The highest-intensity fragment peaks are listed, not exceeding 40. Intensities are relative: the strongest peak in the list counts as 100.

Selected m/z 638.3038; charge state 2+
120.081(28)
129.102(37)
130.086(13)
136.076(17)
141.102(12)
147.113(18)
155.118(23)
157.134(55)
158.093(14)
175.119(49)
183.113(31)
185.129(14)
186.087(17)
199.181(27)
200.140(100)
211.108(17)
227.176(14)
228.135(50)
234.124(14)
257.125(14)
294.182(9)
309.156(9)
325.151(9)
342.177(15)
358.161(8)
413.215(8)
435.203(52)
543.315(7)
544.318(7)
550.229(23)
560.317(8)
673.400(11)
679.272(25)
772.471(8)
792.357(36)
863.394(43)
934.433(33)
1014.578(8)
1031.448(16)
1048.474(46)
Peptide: NLNAALEDMER
Conf.: almost certain, 99%
Molecular formula: C51H86N16O20S
Monoisotopic mass: 1274.5925 Da
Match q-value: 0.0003
Protein: Dicarboxylate transporter, periplasmic dicarboxylate-binding protein, putative (TDE_1020, Q73NY1)
Residues: 272-282
Taxon: Treponema denticola
Precursor neutral mass: 1274.593 Da
Peaks accounted for:
175.119 y1
435.203 y3
550.229 y4
679.272 y5
792.357 y6
863.394 y7
934.433 y8
1048.474 y9
228.135 b2
342.177 b3
413.215 b4
158.093 y1-17
1031.448 y9-17
211.108 b2-17
325.151 b3-17
200.140 a2
157.134 AL-28 internal
185.129 AL internal
186.087 NA internal
257.125 NAA internal
358.161 LED internal

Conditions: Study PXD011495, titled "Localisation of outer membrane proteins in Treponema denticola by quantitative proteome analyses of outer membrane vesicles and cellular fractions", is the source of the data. Biological source: Treponema denticola ATCC 35405. Digested with trypsin. Note that the data were acquired on Q Exactive with HCD fragmentation.